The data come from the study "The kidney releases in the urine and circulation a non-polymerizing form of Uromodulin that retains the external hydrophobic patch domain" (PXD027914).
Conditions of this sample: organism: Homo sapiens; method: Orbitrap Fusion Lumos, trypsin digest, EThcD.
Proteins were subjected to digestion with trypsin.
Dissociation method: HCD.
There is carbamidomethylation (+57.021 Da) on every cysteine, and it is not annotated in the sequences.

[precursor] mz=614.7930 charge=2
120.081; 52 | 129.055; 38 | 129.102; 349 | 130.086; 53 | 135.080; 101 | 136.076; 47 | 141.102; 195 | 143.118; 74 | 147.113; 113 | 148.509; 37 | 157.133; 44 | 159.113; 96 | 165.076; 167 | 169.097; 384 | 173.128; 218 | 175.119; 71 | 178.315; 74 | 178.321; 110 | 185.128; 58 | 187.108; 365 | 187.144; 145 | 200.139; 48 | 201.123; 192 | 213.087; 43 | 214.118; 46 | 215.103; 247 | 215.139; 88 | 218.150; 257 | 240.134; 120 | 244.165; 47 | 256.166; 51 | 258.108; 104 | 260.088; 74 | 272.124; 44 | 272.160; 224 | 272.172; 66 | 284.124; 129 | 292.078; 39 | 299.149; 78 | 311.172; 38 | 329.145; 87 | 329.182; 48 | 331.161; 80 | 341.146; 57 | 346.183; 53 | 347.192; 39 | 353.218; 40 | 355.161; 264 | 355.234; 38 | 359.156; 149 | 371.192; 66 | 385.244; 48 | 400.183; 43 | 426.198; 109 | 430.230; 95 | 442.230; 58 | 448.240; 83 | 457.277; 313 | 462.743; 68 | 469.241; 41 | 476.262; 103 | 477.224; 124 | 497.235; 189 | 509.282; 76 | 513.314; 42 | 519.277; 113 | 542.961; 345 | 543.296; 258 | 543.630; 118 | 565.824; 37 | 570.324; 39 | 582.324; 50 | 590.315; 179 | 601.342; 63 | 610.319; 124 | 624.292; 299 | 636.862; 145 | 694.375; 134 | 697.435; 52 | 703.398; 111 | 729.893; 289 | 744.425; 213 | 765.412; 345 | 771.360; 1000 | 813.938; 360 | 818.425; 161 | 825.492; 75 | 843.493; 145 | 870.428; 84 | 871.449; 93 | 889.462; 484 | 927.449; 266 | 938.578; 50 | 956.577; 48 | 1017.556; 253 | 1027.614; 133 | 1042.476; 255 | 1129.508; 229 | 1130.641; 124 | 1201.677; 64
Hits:
1. VSDGVFFMNGR, 0.99
Chemical formula: C54H81N15O16S; Theoretical neutral mass: 1227.5706 Da; Intensity explained: 28%; Measured neutral mass: 1227.571 Da
Peaks accounted for: 120.081 F immonium, 159.113 a2, 169.097 b2-H2O, 175.119 y1, 187.108 b2, 260.088 internal-SDG, 272.124 internal-DGV, 284.124 b3-H2O, 331.161 a4, 341.146 b4-H2O, 346.183 y3, 359.156 b4, 477.224 y4, 624.292 y5, 771.360 y6, 870.428 y7, 927.449 y8, 1042.476 y9, 1129.508 y10